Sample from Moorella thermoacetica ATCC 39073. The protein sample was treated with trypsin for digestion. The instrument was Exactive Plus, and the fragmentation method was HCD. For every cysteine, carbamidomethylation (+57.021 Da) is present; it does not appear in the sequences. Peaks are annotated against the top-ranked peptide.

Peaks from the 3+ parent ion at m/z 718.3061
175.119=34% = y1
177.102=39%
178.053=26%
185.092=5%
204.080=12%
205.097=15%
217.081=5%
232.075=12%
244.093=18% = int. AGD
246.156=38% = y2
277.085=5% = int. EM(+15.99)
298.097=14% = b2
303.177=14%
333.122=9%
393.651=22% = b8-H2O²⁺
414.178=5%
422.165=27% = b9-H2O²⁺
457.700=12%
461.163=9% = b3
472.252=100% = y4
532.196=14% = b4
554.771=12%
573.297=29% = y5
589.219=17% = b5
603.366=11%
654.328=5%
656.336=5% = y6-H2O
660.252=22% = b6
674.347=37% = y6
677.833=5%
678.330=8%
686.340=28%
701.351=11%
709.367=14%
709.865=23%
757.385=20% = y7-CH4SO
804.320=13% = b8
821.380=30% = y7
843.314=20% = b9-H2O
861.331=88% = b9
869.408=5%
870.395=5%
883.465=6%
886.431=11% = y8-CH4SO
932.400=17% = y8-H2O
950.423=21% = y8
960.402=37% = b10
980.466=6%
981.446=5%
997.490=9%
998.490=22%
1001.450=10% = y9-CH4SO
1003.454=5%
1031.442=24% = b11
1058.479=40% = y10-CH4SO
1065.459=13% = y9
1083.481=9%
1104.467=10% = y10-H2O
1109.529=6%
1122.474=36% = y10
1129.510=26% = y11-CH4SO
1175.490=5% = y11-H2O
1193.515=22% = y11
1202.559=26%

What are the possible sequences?
- HCYAGAGSGVAGDEM(+15.99)TTPEAR (0.99)